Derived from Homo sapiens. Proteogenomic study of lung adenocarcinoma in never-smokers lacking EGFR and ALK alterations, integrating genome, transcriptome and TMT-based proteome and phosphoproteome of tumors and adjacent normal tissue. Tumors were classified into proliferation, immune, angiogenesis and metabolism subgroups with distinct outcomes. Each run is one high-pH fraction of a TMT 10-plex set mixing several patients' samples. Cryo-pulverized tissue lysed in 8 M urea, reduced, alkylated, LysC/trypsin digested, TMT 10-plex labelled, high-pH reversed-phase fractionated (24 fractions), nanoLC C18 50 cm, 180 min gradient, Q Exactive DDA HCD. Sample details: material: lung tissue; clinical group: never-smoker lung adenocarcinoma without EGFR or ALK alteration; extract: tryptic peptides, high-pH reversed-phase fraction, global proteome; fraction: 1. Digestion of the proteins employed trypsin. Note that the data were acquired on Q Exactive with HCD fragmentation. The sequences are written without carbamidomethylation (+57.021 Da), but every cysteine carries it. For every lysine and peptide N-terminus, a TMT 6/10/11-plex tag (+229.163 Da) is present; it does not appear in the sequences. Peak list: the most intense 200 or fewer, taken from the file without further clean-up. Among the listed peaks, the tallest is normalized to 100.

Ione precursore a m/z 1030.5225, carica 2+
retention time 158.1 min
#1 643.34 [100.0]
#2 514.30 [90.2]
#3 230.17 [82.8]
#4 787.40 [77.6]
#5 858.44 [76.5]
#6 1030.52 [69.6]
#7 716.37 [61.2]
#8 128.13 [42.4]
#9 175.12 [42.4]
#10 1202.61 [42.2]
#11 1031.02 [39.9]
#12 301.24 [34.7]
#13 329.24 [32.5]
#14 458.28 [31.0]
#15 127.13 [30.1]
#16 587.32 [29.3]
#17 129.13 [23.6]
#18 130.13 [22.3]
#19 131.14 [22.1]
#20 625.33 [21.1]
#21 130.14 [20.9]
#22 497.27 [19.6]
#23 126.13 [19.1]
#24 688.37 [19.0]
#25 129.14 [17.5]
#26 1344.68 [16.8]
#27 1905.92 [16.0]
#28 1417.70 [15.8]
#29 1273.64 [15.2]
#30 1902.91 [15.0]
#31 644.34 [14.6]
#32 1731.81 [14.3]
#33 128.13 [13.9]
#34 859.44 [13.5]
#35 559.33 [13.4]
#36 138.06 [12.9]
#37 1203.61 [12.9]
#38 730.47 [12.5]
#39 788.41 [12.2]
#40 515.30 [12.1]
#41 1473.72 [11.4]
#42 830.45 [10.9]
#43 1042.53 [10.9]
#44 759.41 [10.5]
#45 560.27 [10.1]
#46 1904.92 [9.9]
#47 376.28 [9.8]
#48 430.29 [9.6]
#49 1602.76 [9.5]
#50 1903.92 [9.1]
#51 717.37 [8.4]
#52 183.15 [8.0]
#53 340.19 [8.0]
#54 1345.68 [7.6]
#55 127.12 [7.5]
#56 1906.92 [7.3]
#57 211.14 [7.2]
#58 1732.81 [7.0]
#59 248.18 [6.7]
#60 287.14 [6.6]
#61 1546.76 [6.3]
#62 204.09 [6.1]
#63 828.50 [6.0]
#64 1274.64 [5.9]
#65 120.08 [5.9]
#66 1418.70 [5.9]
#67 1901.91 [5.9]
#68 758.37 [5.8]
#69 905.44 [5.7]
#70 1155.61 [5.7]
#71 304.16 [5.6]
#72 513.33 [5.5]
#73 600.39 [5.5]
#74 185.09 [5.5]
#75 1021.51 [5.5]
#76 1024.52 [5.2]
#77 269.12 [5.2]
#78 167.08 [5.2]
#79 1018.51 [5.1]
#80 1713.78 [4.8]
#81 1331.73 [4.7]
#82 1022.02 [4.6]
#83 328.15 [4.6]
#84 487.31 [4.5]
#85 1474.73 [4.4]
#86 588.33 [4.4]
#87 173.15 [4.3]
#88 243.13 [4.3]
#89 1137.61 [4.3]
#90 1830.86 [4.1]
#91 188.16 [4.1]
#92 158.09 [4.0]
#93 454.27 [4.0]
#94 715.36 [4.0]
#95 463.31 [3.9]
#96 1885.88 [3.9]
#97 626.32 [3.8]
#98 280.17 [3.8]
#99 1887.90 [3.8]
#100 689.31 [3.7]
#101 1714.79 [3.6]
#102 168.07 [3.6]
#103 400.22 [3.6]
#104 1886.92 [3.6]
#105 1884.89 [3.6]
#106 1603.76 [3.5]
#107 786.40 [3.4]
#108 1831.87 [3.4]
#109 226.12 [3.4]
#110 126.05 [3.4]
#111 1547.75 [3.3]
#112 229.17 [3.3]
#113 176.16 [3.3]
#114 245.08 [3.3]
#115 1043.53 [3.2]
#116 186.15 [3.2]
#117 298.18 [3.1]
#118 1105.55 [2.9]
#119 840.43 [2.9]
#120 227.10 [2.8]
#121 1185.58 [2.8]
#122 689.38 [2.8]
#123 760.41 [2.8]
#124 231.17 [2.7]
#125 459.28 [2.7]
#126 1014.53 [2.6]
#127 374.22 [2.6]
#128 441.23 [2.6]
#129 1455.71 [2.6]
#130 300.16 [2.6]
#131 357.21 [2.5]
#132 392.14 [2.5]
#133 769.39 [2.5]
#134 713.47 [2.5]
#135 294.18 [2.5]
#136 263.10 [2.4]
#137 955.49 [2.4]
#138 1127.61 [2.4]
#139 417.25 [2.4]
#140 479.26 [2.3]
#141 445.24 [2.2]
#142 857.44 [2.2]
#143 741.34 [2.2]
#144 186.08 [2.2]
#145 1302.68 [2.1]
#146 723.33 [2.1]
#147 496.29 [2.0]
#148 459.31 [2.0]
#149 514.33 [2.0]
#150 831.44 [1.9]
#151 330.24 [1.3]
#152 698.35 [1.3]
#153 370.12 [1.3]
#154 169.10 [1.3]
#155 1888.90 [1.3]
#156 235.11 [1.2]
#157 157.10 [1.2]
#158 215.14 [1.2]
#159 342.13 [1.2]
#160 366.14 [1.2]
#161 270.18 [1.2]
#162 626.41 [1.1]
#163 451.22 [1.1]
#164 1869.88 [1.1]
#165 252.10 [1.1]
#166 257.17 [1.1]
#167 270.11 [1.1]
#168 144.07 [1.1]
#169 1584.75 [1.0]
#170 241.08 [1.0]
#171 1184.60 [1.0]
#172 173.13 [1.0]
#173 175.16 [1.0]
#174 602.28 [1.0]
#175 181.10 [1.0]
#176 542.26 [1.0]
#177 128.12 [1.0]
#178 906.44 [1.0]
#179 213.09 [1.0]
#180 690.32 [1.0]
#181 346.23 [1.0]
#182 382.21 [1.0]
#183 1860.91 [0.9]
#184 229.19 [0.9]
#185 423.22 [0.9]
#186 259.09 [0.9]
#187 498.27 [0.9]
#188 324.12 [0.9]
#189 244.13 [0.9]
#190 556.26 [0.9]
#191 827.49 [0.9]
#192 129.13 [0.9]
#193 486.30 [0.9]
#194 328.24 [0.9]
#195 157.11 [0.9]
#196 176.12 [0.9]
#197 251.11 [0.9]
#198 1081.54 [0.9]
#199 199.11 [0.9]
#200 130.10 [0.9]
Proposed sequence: VEEEAAPSIFDEPLER (0.99)
Modified residues: only the fixed ones
Monoisotopic mass: 2059.0313 Da
Precursor mass error: -0.4 ppm
Intensity explained: 84%
Source protein: Leiomodin-1 (LMOD1, P29536)
Marked peaks: 120.08 (F immonium) | 126.13 (tag reporter) | 127.12 (tag reporter) | 127.13 (tag reporter) | 128.12 (tag reporter) | 128.13 (tag reporter) | 128.13 (tag reporter) | 129.13 (tag reporter) | 129.13 (tag reporter) | 129.14 (tag reporter) | 130.13 (tag reporter) | 130.14 (tag reporter) | 131.14 (tag reporter) | 157.10 (int PS-CO) | 157.11 (y1-H2O) | 158.09 (y1-NH3) | 167.08 (int PS-H2O) | 169.10 (int AP) | 175.12 (y1) | 176.12 (y1 iso1) | 183.15 (int PL-CO) | 185.09 (int PS) | 199.11 (int EP-CO) | 211.14 (int PL) | 215.14 (int LE-CO) | 227.10 (int EP) | 230.17 (intact tag) | 231.17 (intact tag iso1) | 235.11 (int FD-CO) | 241.08 (int EE-H2O) | 243.13 (int LE) | 245.08 (int DE) | 259.09 (int EE) | 263.10 (int FD) | 280.17 (int PSI-H2O) | 287.14 (y2-NH3) | 298.18 (int PSI) | 301.24 (a1) | 304.16 (y2) | 324.12 (int DEP-H2O) | 329.24 (b1) | 330.24 (b1 iso1) | 340.19 (int EPL) | 342.13 (int DEP) | 392.14 (int FDE) | 400.22 (y3-NH3) | 417.25 (y3) | 430.29 (a2) | 445.24 (int PSIF) | 458.28 (b2) | 459.28 (b2 iso1) | 496.29 (y4-H2O) | 497.27 (y4-NH3) | 498.27 (y4-NH3 iso1) | 514.30 (y4) | 515.30 (y4 iso1) | 559.33 (a3) | 560.27 (int PSIFD) | 587.32 (b3) | 588.33 (b3 iso1) | 625.33 (y5-H2O) | 643.34 (y5) | 644.34 (y5 iso1) | 688.37 (a4) | 689.31 (int PSIFDE) | 689.38 (a4 iso1) | 690.32 (int PSIFDE iso1) | 698.35 (b4-H2O) | 716.37 (b4) | 717.37 (b4 iso1) | 741.34 (y6-NH3) | 758.37 (y6) | 759.41 (a5) | 760.41 (a5 iso1) | 769.39 (b5-H2O) | 787.40 (b5) | 788.41 (b5 iso1) | 830.45 (a6) | 840.43 (b6-H2O) | 858.44 (b6) | 859.44 (b6 iso1) | 905.44 (y7) | 906.44 (y7 iso1) | 955.49 (b7) | 1014.53 (a8) | 1018.51 (y8) | 1021.51 (parent-H2O^2) | 1022.02 (parent-H2O^2 iso1) | 1024.52 (b8-H2O) | 1030.52 (parent^2) | 1031.02 (parent^2 iso1) | 1042.53 (b8) | 1043.53 (b8 iso1) | 1105.55 (y9) | 1127.61 (a9) | 1155.61 (b9) | 1184.60 (y10-H2O) | 1185.58 (y10-NH3) | 1202.61 (y10) | 1203.61 (y10 iso1) | 1273.64 (y11) | 1274.64 (y11 iso1) | 1302.68 (b10) | 1344.68 (y12) | 1345.68 (y12 iso1) | 1417.70 (b11) | 1418.70 (b11 iso1) | 1455.71 (y13-H2O) | 1473.72 (y13) | 1474.73 (y13 iso1) | 1546.76 (b12) | 1547.75 (b12 iso1) | 1584.75 (y14-H2O) | 1602.76 (y14) | 1603.76 (y14 iso1) | 1731.81 (y15) | 1732.81 (y15 iso1)